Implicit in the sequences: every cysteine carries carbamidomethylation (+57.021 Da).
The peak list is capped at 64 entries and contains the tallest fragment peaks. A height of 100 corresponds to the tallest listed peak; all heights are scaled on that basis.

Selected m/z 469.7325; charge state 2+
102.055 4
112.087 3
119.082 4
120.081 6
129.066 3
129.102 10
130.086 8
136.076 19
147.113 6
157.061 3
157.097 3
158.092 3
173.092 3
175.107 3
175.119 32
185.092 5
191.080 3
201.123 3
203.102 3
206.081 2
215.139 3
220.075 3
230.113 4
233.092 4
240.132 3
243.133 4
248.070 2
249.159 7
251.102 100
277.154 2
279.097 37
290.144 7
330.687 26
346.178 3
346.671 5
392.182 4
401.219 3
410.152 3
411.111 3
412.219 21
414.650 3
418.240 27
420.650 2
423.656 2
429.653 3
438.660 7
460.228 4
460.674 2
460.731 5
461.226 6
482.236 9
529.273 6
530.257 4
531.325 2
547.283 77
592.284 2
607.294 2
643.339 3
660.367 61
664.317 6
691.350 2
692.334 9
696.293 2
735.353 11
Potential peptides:
- DYIEKDR: 0.99
Modifications: none | Formula: C40H63N11O15 | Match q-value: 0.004 | From protein: Ribulose bisphosphate carboxylase large chain (rbcL, P06292) | Residues: 352-358 | Precursor neutral mass: 937.450 Da | Termini: one end was not made by the enzyme | Residues the ladder does not order: none
Peak assignments: 175.119 (y1 +R), 290.144 (y2 +D), 418.240 (y3 +K), 547.283 (y4 +E), 660.367 (y5 +I), 330.687 (y5++), 412.219 (y6++ +Y), 279.097 (b2 +DY), 392.182 (b3 +I), 158.092 (y1-NH3), 529.273 (y4-H2O), 530.257 (y4-NH3), 643.339 (y5-NH3), 251.102 (a2), 460.731 (parent-H2O++), 215.139 (internal IE-CO), 243.133 (internal IE), 249.159 (internal YI-CO), 277.154 (internal YI), 102.055 (immonium E), 112.087 (immonium R-NH3), 136.076 (immonium Y)

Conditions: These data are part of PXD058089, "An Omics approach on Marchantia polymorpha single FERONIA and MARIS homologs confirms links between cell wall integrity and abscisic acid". This sample is of Marchantia polymorpha origin. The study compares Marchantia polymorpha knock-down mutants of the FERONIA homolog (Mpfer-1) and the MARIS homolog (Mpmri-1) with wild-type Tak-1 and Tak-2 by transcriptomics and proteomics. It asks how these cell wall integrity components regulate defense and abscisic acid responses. Conditions of this sample: run type: fraction series; material: thallus with rhizoids; pooled conditions: Tak-1, Tak-2, Mpfer-1, Mpmri-1; extract: strong cation exchange fractionation; fraction: SCX fraction 6. Enzyme used for proteolysis: trypsin. Instrument = Q Exactive Plus; fragmentation = HCD.